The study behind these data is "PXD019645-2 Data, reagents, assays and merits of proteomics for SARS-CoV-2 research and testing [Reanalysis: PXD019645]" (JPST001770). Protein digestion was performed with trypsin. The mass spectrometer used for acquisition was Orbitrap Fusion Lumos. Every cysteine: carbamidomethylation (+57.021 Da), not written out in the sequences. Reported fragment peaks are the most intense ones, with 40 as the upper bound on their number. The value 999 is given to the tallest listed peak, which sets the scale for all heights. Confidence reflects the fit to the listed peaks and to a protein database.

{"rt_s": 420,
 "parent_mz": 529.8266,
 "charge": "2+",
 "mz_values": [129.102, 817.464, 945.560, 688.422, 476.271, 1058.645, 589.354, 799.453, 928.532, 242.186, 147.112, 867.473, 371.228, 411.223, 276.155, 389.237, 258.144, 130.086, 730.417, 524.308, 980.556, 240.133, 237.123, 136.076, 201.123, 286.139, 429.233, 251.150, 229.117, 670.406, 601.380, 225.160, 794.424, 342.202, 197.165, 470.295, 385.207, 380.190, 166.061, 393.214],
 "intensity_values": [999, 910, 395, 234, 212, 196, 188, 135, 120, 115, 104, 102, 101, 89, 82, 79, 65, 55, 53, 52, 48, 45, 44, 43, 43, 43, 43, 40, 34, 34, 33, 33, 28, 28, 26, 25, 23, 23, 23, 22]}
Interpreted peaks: y1 at 147.112, y2 at 276.155, y3 at 389.237, y4 at 476.271, y5 at 589.354, y6 at 688.422, y7 at 817.464, y8 at 945.560, b2 at 242.186, b3 at 371.228, b4 at 470.295, b6 at 670.406, y1-H2O at 129.102, y1-NH3 at 130.086, y2-H2O at 258.144, y7-H2O at 799.453, y8-NH3 at 928.532, b2-NH3 at 225.160, parent at 1058.645, int. IS at 201.123, int. EV at 229.117, int. EVI at 342.202, int. EVIS at 429.233
Interpretation: LKEVISLEK
Match confidence: 99%
PTMs: none
Elemental formula: C48H87N11O15
Error: +0.3 ppm
Intensity explained: 85%
Bonds covered: 8 of 8
Measured neutral mass: 1057.639 Da
Stretches of unproven order: none